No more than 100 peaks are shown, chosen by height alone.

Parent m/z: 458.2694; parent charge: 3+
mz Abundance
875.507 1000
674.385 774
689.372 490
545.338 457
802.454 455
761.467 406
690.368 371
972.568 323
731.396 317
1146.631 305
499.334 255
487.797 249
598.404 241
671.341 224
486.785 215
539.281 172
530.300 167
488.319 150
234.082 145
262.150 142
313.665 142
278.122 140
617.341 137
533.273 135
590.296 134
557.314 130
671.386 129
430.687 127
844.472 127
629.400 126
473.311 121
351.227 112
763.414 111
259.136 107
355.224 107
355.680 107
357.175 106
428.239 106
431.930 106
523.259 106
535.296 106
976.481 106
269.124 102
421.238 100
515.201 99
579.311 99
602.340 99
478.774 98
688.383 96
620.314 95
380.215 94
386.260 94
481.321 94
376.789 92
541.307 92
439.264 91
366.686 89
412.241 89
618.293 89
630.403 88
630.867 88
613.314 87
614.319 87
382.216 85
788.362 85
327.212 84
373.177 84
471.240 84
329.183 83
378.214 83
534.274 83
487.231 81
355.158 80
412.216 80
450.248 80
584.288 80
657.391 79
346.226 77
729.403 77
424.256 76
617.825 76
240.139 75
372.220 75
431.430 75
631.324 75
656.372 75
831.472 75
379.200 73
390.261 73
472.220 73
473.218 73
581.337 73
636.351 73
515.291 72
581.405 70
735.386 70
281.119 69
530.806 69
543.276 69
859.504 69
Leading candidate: ILSSPNYVRPVK
Certainty: almost certain
Next best: n/a
Mods: none; Matched intensity: 22%; Bonds covered: 7 of 11
Ions assigned: y(4)-H2O+ (481.321) | y(8)++ (486.785) | y(4)+ (499.334) | y(9)++ (530.300) | y(9)++ isotope (530.806) | y(5)+ (598.404) | y(6)+ (761.467) | y(7)+ (875.507) | y(8)+ (972.568) | y(10)+ (1146.631)

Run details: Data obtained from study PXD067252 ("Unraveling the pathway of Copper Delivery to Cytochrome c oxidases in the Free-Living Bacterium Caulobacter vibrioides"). Sample origin: Caulobacter vibrioides NA1000. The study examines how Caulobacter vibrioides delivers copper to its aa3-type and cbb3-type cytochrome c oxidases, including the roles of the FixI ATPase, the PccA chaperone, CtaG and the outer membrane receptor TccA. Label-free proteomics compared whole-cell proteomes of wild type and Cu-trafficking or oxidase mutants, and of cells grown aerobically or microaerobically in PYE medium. Recorded for this sample: strain: NA1000; material: whole cells. The protease used was trypsin. Instrument = timsTOF Pro.